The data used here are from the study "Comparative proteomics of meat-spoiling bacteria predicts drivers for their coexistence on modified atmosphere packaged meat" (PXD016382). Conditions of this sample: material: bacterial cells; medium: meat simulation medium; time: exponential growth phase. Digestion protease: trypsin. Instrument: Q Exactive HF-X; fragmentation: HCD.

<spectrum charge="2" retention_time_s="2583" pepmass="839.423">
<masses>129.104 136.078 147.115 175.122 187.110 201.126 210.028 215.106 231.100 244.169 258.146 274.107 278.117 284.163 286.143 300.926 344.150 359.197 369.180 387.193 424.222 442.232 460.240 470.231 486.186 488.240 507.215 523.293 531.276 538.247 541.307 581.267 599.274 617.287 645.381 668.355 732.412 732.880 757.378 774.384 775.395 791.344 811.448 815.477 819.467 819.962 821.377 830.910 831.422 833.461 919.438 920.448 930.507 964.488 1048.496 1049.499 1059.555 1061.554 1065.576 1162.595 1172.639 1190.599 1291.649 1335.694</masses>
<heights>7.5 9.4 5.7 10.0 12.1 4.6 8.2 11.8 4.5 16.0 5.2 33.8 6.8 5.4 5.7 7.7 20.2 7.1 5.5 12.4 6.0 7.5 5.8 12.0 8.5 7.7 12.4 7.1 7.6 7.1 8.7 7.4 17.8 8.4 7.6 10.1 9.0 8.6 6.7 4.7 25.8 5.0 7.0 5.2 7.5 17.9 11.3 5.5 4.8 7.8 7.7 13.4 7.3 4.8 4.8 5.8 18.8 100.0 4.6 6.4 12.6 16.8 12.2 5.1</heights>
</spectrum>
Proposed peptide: TGDLTEPMTSGGATLAR
Est. probability: 99%
Monoisotopic mass: 1676.8039 Da | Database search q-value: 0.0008 | Neutral mass: 1676.831 Da | Order taken from the database: T1-D3, G11-A16
Peak assignments:
mz,ion
175.122,y1
274.107,b3
286.143,int. GDL
359.197,a4
369.180,b4-H2O
387.193,b4
470.231,b5-H2O
488.240,b5
531.276,y11^2
599.274,b6-H2O
617.287,b6
645.381,y7
732.412,y8
830.910,parent-NH3^2
833.461,y9
964.488,y10
1061.554,y11
1190.599,y12
1291.649,y13